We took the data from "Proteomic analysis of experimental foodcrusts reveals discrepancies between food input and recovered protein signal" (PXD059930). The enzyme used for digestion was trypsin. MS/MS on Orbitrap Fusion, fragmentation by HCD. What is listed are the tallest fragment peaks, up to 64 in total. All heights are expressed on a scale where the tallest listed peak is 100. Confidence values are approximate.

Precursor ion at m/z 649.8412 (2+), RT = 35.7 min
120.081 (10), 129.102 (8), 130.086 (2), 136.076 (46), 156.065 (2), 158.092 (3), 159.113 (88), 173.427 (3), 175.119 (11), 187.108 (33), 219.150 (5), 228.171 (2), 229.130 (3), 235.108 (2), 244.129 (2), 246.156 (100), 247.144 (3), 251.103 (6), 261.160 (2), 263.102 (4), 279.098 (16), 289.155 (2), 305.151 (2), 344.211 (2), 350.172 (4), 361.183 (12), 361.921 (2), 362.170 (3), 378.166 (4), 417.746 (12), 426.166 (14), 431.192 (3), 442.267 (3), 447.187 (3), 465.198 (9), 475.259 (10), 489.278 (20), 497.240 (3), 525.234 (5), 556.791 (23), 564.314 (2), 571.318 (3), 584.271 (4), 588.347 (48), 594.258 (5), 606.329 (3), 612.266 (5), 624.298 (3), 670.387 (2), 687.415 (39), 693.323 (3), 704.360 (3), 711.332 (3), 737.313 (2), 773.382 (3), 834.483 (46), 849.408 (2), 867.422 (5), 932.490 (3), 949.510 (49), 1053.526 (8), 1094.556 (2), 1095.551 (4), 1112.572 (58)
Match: SVYDFVVKDAR
Confidence: near certain
Formula: C59H91N15O18
Calculated mass: 1297.6667 Da
Backbone bonds with an ion: 10 of 10
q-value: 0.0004
From protein: Glutathione peroxidase (BVRB_5g123260, A0A0J8BD59)
Position in protein: 11-21
Observed mass: 1297.668 Da
Order not shown by the fragments: none
Assignments: y1 175.119 | y2 246.156 | y3 361.183 | y4 489.278 | y5 588.347 | y6 687.415 | y6(2+) 344.211 | y7 834.483 | y7(2+) 417.746 | y8 949.510 | y8(2+) 475.259 | y9 1112.572 | y9(2+) 556.791 | y10(2+) 606.329 | b2 187.108 | b3 350.172 | b4 465.198 | b5 612.266 | b6 711.332 | b9 1053.526 | y1-17 158.092 | y2-17 229.130 | y5-17 571.318 | y6-17 670.387 | y8-17 932.490 | y9-18 1094.556 | y9-17 1095.551 | b4-18 447.187 | b5-18 594.258 | b6-18 693.323 | a2 159.113 | a5 584.271 | internal-FV-28 219.150 | internal-VK 228.171 | internal-DF-28 235.108 | internal-KD 244.129 | internal-FV 247.144 | internal-YD-28 251.103 | internal-DF 263.102 | internal-YD 279.098 | internal-DFV 362.170 | internal-VYD 378.166 | internal-YDF 426.166 | internal-VVKD 442.267 | internal-VYDF 525.234 | F immonium 120.081 | Y immonium 136.076